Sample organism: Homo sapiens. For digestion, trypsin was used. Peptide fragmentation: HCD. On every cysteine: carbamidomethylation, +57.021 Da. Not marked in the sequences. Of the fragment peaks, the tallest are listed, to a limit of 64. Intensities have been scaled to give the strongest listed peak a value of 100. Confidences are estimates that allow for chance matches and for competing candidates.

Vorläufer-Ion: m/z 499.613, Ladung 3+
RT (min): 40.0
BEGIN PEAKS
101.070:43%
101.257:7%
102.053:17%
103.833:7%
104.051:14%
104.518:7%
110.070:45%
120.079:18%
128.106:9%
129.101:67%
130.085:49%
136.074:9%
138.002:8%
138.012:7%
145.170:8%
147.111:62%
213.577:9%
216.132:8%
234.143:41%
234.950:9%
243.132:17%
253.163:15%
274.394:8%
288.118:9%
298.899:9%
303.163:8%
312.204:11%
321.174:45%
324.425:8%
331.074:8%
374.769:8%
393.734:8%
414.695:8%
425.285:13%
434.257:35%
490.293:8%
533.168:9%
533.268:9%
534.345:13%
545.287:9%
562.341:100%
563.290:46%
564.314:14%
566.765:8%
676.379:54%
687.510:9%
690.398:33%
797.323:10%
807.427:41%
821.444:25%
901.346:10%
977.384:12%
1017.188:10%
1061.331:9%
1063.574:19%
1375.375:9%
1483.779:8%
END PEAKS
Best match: (ac)-LRLHQMIELSSK
Confidence: 99%
Calculated mass: 1495.8181 Da
Bonds covered: 10 of 11
Measured neutral mass: 1495.817 Da
Residues the ladder does not order: L1-R2
Matched peaks:
147.111  y1
234.143  y2
321.174  y3
434.257  y4
563.290  y5
676.379  y6
807.427  y7
312.204  b2
425.285  b3
562.341  b4
690.398  b5
821.444  b6
1063.574  b8
129.101  y1-18
130.085  y1-17
216.132  y2-18
303.163  y3-18
545.287  y5-18
128.106  a1
534.345  a4
243.132  internal IE
101.070  Imm-Q
102.053  Imm-E
104.051  Imm-M
110.070  Imm-H